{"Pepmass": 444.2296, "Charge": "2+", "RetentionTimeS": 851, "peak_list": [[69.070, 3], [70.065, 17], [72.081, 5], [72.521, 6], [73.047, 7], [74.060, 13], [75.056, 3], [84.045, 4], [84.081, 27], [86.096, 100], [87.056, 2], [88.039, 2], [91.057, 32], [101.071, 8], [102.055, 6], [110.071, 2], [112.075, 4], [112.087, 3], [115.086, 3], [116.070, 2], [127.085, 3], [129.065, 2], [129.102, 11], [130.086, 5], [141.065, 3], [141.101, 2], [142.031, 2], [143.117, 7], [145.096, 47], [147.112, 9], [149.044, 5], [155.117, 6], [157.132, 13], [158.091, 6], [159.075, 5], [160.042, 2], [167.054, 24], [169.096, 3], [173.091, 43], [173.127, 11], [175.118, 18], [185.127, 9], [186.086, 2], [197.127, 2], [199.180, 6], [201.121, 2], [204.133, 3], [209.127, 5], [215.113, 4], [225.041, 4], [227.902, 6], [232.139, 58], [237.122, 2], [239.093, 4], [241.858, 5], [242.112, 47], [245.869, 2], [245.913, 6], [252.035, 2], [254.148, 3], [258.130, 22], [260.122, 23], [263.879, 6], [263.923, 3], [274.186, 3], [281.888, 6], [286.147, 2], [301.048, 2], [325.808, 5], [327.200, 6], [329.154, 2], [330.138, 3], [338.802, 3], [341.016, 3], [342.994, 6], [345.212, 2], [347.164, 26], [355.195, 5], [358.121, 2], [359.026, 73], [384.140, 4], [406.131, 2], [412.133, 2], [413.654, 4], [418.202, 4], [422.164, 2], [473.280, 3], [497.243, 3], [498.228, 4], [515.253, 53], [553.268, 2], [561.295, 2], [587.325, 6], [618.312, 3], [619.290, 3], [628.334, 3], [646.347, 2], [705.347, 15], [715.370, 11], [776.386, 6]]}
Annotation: imm(P) (70.065), a(1) (74.060), imm(L/I) (86.096), imm(R-NH3) (112.087), internal AS-H2O (141.065), internal PA-CO (141.101), a(2) (145.096), y(1)-NH3 (158.091), internal AS (159.075), internal PA (169.096), b(2) (173.091), internal SI-CO (173.127), y(1) (175.118), internal SI (201.121), y(2)-NH3 (215.113), y(2) (232.139), b(3)-H2O (242.112), y(5)++ (258.130), b(3) (260.122), y(3)-H2O (329.154), y(3)-NH3 (330.138), y(3) (347.164), b(4)-H2O (355.195), y(4) (418.202), y(5)-NH3 (498.228), y(5) (515.253), y(6) (628.334), y(7) (715.370)
Proposed peptide: TASIPAN[+0.9840]GR
Reliability: firm
PTMs: deamidation on N7; Elemental formula: C36H62N12O14; Matched intensity: 55%; Bonds covered: 7 of 8; Measured neutral mass: 886.445 Da

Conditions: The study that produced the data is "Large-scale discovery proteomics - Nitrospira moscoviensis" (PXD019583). Derived from Nitrospira moscoviensis. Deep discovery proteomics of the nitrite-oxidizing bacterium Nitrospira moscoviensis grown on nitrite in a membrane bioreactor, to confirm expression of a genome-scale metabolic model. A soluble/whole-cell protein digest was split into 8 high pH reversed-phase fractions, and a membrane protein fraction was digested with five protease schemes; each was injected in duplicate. Sample conditions: run type: fraction series; strain: M-1; genome: NZ_CP011801.1; material: cells; medium: NOB mineral salts medium with nitrite; setting: membrane bioreactor, steady state; extract: soluble protein fraction, high pH reversed-phase fractionated; fraction: high pH fraction 1. Proteolytic enzyme: trypsin. Acquisition instrument: Q Exactive.